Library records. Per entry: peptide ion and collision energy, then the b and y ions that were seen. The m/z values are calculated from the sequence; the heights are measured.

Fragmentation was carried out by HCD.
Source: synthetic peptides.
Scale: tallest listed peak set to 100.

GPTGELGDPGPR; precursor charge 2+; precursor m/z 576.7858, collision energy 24
155.081 9 b2
256.129 12 b3
313.151 3 b4
426.246 100 y4
442.193 11 b5
499.749 3 y10++
541.273 5 y5
548.275 7 y11++
555.277 14 b6
598.294 25 y6
612.299 2 b7
711.378 25 y7
727.326 43 b8
840.421 8 y8
897.442 23 y9
998.490 13 y10

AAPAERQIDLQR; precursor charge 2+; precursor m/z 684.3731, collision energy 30
143.081 4 b2
175.119 29 y1
240.134 2 b3
303.178 2 y2
416.262 100 y3
464.770 18 y7++
531.289 4 y4
596.315 11 b6
613.336 11 y10++
644.373 1 y5
648.855 2 y11++
772.431 8 y6
837.458 5 b8
952.485 88 b9
1065.569 7 b10
1193.627 16 b11

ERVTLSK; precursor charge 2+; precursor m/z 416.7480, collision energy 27
147.113 100 y1
286.151 18 b2
347.229 9 y3
486.267 77 b4
686.383 67 b6

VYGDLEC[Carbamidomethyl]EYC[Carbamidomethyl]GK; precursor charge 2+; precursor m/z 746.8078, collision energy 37
147.113 9 y1
204.134 31 y2
263.139 28 b2
320.160 7 b3
364.165 100 y3
408.654 1 y6++
435.187 7 b4
527.228 64 y4
548.271 1 b5
656.271 21 y5
816.302 41 y6
837.345 1 b7
945.344 24 y7
1058.428 13 y8
1173.455 6 y9
1230.477 26 y10
1393.540 4 y11